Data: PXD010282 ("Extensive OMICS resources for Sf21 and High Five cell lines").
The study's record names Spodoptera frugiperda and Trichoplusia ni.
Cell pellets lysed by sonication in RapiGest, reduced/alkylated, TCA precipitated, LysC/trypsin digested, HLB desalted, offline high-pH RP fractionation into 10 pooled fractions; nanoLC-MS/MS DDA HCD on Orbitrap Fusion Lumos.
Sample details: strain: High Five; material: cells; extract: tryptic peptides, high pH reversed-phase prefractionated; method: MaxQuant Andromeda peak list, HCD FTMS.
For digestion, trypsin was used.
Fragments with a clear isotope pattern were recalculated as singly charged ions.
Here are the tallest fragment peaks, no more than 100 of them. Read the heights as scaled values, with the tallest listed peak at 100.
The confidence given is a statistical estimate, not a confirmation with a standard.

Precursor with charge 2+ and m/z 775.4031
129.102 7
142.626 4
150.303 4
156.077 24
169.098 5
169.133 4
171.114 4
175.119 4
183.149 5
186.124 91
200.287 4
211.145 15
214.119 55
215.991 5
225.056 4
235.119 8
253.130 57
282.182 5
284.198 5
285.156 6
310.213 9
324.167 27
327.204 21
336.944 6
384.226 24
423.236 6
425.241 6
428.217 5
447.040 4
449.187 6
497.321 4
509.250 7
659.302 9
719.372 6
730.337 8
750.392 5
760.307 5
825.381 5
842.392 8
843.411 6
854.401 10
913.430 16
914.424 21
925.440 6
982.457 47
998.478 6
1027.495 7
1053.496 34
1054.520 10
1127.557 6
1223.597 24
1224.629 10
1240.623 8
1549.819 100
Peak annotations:
- a2+, 186.12
- y2+, 253.13
- b2+, 214.12
- y10+, 982.46
- y11+, 1053.50
- y3+, 324.17
- y13+, 1223.60
- y1+, 156.08
- b4+, 384.23
- b3+, 327.20
- y8+, 854.40
- y2-H2O+, 235.12
- y4+, 423.24
- y9+, 925.44
- b12+, 1127.56
- internal-AP, 169.10
- internal-LGL, 284.20
- internal-LG, 171.11
Proposed peptide: NVLGLAGANSTEVAPH
Confidence: 99%
Close rivals: none in contention
PTMs: none | Molecular formula: C66H108N20O23 | Theoretical neutral mass: 1548.7896 Da | Error: +1.3 ppm | Explained intensity: 57% | Measured neutral mass: 1548.792 Da | Termini: one end was not made by the enzyme